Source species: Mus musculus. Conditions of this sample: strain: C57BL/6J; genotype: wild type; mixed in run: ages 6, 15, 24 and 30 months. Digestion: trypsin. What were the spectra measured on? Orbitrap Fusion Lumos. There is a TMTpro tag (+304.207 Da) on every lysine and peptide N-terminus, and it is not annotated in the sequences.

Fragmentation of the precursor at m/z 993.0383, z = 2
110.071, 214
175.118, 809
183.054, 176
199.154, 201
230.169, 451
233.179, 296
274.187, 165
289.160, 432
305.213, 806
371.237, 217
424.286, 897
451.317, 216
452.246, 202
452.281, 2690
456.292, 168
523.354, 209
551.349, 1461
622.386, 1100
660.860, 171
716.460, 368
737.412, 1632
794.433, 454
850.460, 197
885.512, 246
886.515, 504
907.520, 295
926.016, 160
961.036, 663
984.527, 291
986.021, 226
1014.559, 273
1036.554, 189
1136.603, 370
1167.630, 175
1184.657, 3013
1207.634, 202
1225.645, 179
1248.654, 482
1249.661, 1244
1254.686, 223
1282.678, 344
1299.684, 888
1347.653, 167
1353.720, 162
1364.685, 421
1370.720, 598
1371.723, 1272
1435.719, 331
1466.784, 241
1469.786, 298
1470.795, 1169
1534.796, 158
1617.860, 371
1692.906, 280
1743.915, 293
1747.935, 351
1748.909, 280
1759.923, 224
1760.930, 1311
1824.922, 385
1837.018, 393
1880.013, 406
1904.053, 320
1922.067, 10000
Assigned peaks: 1184.657 = y11-CH4SO; 452.281 = b1; 737.412 = b4; 551.349 = b2; 622.386 = b3; 424.286 = a1; 1299.684 = y12-CH4SO; 175.118 = y1; 305.213 = tag ion; 961.036 = precursor-CH4SO++; 1370.720 = y13-CH4SO; 1248.654 = y11; 794.433 = b5; 1469.786 = y14-CH4SO; 907.520 = b6; 984.527 = precursor-NH3++; 1014.559 = y9-CH4SO; 885.512 = y8-CH4SO; 523.354 = a2; 1036.554 = b7; 456.292 = y4-CH4SO; 274.187 = y2
Match: FVAN[Deamidated]GIETSIQM[Oxidation]VVR (0.99)
PTMs: deamidation on N4 and oxidation on M12; Molecular formula: C81[13C]7H146N20[15N]2O27S; Precursor mass error: -0.2 ppm; Intensity explained: 41%; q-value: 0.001; Source protein: Obscurin (Obscn, A2AAJ9); Residues: 682-696; Organism: Mus musculus; Residues the ladder does not order: T8-V13